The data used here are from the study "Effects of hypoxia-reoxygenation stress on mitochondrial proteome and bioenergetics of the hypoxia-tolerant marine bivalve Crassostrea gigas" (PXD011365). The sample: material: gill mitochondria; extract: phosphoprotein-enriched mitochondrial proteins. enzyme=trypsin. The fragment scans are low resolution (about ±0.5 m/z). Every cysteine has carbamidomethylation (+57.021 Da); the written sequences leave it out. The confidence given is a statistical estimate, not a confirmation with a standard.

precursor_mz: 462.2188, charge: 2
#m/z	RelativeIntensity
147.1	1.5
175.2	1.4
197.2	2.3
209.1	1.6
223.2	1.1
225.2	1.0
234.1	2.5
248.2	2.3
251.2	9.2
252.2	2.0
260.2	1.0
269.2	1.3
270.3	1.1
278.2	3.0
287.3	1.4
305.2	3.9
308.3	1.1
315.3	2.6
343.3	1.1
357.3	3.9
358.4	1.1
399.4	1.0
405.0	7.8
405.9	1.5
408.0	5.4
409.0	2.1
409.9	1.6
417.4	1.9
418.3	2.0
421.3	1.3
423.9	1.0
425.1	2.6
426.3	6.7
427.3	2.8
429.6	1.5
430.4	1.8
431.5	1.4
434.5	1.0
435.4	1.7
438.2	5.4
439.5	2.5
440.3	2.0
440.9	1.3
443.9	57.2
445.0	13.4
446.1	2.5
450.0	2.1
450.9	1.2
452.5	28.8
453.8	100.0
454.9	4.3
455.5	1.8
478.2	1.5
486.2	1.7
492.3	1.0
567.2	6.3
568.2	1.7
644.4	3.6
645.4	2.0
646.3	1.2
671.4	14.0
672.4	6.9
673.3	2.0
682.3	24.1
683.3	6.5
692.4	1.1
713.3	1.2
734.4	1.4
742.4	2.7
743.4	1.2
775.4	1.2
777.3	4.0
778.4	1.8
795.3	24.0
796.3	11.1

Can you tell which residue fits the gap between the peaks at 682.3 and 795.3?
Subtraction gives 113.0, which matches the residue mass of leucine or isoleucine (L/I) (113.1).

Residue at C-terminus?
Lysine, symbol K.

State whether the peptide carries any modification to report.
No modifications to list.

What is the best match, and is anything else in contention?
KIDECMK [secure]

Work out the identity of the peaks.
278.2: y2
357.3: b3
358.4: b3+i
438.2: y3
567.2: y4
568.2: y4+i
682.3: y5
683.3: y5+i
795.3: y6
796.3: y6+i

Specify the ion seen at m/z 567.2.
The ion at m/z 567.2 is y4, corresponding to the last 4 residues (ECMK), charge 1+.